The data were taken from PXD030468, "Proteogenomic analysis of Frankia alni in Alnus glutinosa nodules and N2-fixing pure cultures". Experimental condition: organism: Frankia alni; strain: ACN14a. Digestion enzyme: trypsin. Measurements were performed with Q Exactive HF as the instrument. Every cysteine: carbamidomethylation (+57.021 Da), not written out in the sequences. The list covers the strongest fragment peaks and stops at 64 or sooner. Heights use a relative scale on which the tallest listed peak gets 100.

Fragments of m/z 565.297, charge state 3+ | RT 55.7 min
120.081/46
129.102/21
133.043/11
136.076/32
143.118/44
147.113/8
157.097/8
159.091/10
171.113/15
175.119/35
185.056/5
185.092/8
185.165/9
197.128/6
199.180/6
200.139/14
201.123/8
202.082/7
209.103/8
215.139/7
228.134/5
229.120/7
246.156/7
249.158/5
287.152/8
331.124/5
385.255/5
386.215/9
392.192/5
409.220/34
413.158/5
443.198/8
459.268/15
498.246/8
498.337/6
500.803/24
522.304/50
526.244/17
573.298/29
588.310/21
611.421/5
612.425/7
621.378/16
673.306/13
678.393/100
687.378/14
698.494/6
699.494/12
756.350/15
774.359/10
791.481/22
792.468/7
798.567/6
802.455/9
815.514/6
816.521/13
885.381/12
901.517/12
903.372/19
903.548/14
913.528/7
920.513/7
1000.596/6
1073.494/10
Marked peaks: [(175.119, "y1"), (246.156, "y2"), (409.220, "y3"), (522.304, "y4"), (621.378, "y5"), (678.393, "y6"), (791.481, "y7"), (920.513, "y8"), (209.103, "b2"), (413.158, "b4"), (526.244, "b5"), (673.306, "b6"), (774.359, "b7"), (1073.494, "b10"), (392.192, "y3-NH3"), (756.350, "b7-H2O"), (885.381, "b8-H2O"), (443.198, "b8-H2O(2+)"), (498.246, "a5"), (129.102, "internal-GV-CO"), (143.118, "internal-GI-CO"), (157.097, "internal-GV"), (171.113, "internal-GI"), (120.081, "F immonium"), (136.076, "Y immonium")]
Possible identities:
- AHM(+15.99)GIFTELGVLYAR	99%
Mods: oxidation on M3 | Molecular formula: C77H120N20O21S | Theoretical neutral mass: 1692.8658 Da | Cleavages seen: 12 of 14 | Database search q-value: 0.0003 | Stretches of unproven order: A1-H2, M3-G4